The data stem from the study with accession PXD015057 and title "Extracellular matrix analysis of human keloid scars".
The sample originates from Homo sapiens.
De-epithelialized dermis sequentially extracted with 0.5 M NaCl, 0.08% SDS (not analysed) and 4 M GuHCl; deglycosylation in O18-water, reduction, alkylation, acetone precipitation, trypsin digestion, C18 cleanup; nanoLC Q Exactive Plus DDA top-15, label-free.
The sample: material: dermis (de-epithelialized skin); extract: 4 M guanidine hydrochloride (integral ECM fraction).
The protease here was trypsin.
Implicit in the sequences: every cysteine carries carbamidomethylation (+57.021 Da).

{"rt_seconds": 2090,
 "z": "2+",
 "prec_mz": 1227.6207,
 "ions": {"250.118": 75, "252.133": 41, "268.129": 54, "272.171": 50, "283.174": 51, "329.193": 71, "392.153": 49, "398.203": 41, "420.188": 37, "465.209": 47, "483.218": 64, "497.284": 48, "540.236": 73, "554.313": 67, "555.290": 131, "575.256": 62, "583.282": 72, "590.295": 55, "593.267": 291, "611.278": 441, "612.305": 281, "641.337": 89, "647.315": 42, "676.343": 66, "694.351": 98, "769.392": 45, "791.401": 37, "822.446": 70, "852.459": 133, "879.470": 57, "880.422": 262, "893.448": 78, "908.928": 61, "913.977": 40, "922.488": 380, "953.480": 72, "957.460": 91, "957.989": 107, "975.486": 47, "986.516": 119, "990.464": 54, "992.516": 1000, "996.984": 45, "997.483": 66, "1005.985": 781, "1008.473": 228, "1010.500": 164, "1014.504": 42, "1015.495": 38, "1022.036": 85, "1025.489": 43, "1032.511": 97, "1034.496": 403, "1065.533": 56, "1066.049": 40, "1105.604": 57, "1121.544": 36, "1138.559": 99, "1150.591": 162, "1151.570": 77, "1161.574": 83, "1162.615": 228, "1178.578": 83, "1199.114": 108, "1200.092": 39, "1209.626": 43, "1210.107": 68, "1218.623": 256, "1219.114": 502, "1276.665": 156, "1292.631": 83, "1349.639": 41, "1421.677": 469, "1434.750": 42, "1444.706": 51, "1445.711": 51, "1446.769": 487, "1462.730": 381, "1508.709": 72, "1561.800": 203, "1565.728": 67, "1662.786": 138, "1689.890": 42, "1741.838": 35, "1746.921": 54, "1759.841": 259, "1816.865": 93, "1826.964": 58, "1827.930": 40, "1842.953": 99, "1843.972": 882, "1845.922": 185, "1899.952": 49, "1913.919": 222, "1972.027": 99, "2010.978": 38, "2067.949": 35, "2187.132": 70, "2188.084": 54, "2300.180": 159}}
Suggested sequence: GPP(ox)GSAGAPGKDGLNGLP(ox)GPIGP(ox)P(ox)GPR - moderate, 75%
Observed mass: 2453.227 Da
Ion assignments: y2 at 272.17, y3 at 329.19, y5 at 555.29, y6 at 612.31, y8 at 822.45, y9 at 879.47, y10 at 992.52, y11 at 1105.60, y12 at 1162.62, y13 at 1276.67, y15 at 1446.77, y16 at 1561.80, y17 at 1689.89, y18 at 1746.92, y19 at 1843.97, y19++ at 922.49, y21 at 1972.03, y21++ at 986.52, y22++ at 1022.04, y24 at 2187.13, y25 at 2300.18, y25++ at 1150.59, y26++ at 1199.11, b3 at 268.13, b6 at 483.22, b7 at 540.24, b8 at 611.28, b11 at 893.45, b12 at 1008.47, b14 at 1178.58, b15 at 1292.63, b16 at 1349.64, b17 at 1462.73, b21 at 1842.95, b22 at 1899.95, y10-NH3 at 975.49, y19-NH3++ at 913.98, b3-H2O at 250.12, b6-H2O at 465.21, b8-H2O at 593.27, b12-H2O at 990.46, b17-H2O at 1444.71, b17-NH3 at 1445.71, a8 at 583.28, precursor-H2O++ at 1218.62, precursor-NH3++ at 1219.11, internal PGK at 283.17, internal PGKD at 398.20